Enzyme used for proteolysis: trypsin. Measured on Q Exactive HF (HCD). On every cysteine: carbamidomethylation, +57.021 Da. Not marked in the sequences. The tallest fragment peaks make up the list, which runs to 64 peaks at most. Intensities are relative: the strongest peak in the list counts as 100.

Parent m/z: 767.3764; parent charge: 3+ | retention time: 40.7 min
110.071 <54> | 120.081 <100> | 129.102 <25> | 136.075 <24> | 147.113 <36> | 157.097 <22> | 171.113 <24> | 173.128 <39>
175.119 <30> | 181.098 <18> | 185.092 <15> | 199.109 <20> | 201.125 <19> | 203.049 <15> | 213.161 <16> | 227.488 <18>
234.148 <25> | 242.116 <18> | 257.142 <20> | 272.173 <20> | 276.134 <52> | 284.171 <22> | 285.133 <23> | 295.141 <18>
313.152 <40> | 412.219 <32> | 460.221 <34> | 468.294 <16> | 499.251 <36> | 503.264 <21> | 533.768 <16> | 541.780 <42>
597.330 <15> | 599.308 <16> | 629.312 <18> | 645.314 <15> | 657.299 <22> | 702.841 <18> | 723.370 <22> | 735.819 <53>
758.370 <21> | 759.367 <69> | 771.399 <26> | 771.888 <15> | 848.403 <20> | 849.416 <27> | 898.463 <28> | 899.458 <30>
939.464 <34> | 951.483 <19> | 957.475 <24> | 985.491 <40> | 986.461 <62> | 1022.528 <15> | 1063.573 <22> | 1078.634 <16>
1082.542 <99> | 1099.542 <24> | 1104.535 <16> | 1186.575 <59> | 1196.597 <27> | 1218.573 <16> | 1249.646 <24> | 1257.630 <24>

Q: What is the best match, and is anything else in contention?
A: PGSAVSPYPTFNPSSDVEALHK, probability 0.99

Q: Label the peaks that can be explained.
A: y1+ = 147.113, y2+ = 284.171, y4+ = 468.294, y5+ = 597.330, y8+ = 898.463, y9+ = 985.491, y10+ = 1082.542, y10++ = 541.780, y11+ = 1196.597, b3+ = 242.116, b4+ = 313.152, b5+ = 412.219, b6+ = 499.251, b8+ = 759.367, b10+ = 957.475, b11+ = 1104.535, b12+ = 1218.573, y1-H2O+ = 129.102, b4-H2O+ = 295.141, b10-H2O+ = 939.464, internal-SP-CO = 157.097, internal-AV = 171.113, internal-PT-H2O = 181.098, internal-SP = 185.092, internal-PT = 199.109, internal-PTFN = 460.221, imm. H = 110.071, imm. F = 120.081, imm. Y = 136.075

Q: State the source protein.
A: Annexin A1 (ANXA1, P46193), residues 32 to 53 (shared; other genes: 1).

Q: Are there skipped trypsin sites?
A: There are none.

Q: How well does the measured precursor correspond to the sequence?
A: The expected m/z is 767.3780, making the error -2.0 ppm.

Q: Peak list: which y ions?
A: y1, y2, y4, y5, y8, y9, y10 and y11.